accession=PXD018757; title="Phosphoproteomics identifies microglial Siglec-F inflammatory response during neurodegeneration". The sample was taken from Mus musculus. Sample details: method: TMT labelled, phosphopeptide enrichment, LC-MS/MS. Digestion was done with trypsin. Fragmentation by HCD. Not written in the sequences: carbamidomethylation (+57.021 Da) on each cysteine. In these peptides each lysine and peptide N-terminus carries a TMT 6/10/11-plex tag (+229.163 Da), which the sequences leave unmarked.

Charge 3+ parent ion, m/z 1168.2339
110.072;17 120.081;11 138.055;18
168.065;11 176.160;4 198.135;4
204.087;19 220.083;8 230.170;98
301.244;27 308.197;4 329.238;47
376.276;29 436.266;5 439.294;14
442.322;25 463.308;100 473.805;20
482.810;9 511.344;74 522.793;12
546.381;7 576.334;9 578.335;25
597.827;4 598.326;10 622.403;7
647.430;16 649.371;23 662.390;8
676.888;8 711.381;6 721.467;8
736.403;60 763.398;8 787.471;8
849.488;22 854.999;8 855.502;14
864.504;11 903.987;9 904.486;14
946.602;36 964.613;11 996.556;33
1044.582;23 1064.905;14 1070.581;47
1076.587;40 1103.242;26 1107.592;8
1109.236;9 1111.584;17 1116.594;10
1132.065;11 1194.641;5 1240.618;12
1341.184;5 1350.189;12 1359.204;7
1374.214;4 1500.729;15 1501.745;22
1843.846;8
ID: VLS[Phospho]PLRS[Phospho]PPLLGSES[Phospho]PYEDFLSADSK
Confidence: 45%
Other possibilities: VLS[Phospho]PLRSPPLLGS[Phospho]ES[Phospho]PYEDFLSADSK, probability 45%; VLS[Phospho]PLRS[Phospho]PPLLGS[Phospho]ESPYEDFLSADSK, probability 5%
Protein match: Microtubule-associated protein 1B (Map1b, P14873)
Precursor neutral mass: 3501.680 Da
Identified fragments, assuming the first:
376.276	y1
463.308	y2
578.335	y3
649.371	y4
736.403	y5
849.488	y6
996.556	y7
1111.584	y8
1240.618	y9
1500.729	y11
329.238	b1
442.322	b2
1132.065	y19-H3PO4^2
511.344	b3-H3PO4
439.294	b6-H3PO4^2
1044.582	b7-H3PO4
522.793	b7-H3PO4^2
301.244	a1
308.197	PPL internal
120.081	imm F
230.170	intact tag
1501.745	y11 isotope